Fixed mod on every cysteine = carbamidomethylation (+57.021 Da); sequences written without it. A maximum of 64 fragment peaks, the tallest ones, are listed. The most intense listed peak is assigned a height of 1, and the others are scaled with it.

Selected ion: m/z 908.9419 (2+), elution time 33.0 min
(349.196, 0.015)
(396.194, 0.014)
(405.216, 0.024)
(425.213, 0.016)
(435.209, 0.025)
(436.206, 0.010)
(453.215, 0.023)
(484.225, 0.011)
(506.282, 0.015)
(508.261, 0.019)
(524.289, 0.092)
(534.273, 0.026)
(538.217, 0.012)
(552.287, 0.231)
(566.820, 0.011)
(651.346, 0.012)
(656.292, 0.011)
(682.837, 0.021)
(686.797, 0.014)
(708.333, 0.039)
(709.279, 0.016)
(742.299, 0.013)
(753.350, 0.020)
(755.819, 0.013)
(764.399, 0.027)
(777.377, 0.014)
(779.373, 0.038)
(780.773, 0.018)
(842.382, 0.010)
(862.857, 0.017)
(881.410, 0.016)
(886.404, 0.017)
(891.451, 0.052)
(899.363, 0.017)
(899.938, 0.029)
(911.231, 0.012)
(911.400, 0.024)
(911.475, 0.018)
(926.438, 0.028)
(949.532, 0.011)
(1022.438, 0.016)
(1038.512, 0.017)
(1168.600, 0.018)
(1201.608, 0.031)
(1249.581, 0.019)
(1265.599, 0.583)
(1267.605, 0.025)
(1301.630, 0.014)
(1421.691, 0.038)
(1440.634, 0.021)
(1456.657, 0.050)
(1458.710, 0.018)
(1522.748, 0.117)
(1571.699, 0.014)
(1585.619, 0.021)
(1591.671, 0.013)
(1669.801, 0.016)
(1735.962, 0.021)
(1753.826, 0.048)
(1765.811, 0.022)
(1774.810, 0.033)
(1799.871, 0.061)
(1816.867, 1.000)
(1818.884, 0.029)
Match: FFTGVPNQFAGLM[Oxidation]DTR
Conf.: near certain
Could also be: none close
Modified residues: oxidation on M13 | Molecular formula: C82H121N21O24S | Theoretical neutral mass: 1815.8614 Da | Bond coverage: 8 of 15
Ions assigned:
(349.196, 0.015) "unassigned"
(396.194, 0.014) "b3"
(405.216, 0.024) "int FTGV"
(425.213, 0.016) "unassigned"
(435.209, 0.025) "b4-H2O"
(436.206, 0.010) "unassigned"
(453.215, 0.023) "b4"
(484.225, 0.011) "unassigned"
(506.282, 0.015) "unassigned"
(508.261, 0.019) "unassigned"
(524.289, 0.092) "a5"
(534.273, 0.026) "b5-H2O"
(538.217, 0.012) "unassigned"
(552.287, 0.231) "b5"
(566.820, 0.011) "unassigned"
(651.346, 0.012) "unassigned"
(656.292, 0.011) "unassigned"
(682.837, 0.021) "y12++"
(686.797, 0.014) "unassigned"
(708.333, 0.039) "y6"
(709.279, 0.016) "unassigned"
(742.299, 0.013) "unassigned"
(753.350, 0.020) "y14-NH3++"
(755.819, 0.013) "unassigned"
(764.399, 0.027) "unassigned"
(777.377, 0.014) "unassigned"
(779.373, 0.038) "y7"
(780.773, 0.018) "unassigned"
(842.382, 0.010) "unassigned"
(862.857, 0.017) "unassigned"
(881.410, 0.016) "unassigned"
(886.404, 0.017) "unassigned"
(891.451, 0.052) "b8"
(899.363, 0.017) "unassigned"
(899.938, 0.029) "precursor-H2O++"
(911.231, 0.012) "unassigned"
(911.400, 0.024) "unassigned"
(911.475, 0.018) "unassigned"
(926.438, 0.028) "y8"
(949.532, 0.011) "unassigned"
(1022.438, 0.016) "unassigned"
(1038.512, 0.017) "b9"
(1168.600, 0.018) "unassigned"
(1201.608, 0.031) "y11-CH4SO"
(1249.581, 0.019) "unassigned"
(1265.599, 0.583) "y11"
(1267.605, 0.025) "unassigned"
(1301.630, 0.014) "unassigned"
(1421.691, 0.038) "y13"
(1440.634, 0.021) "unassigned"
(1456.657, 0.050) "unassigned"
(1458.710, 0.018) "unassigned"
(1522.748, 0.117) "y14"
(1571.699, 0.014) "unassigned"
(1585.619, 0.021) "unassigned"
(1591.671, 0.013) "unassigned"
(1669.801, 0.016) "y15"
(1735.962, 0.021) "unassigned"
(1753.826, 0.048) "unassigned"
(1765.811, 0.022) "unassigned"
(1774.810, 0.033) "unassigned"
(1799.871, 0.061) "unassigned"
(1816.867, 1.000) "precursor"
(1818.884, 0.029) "unassigned"

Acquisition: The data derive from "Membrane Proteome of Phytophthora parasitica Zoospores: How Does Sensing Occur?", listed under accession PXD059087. Biological source: Phytophthora nicotianae. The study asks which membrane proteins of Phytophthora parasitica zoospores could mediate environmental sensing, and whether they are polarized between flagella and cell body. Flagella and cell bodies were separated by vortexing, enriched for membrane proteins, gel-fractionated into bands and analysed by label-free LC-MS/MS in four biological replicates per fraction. The sample: material: zoospore flagella membrane fraction; time: zoospore stage; medium: V8 liquid medium, then 2% water agar for 7 days, zoospores released in water; extract: membrane-enriched (Mem-PER), SDS-PAGE gel band in-gel tryptic digest. Protein cleavage by trypsin. Recorded on timsTOF Pro.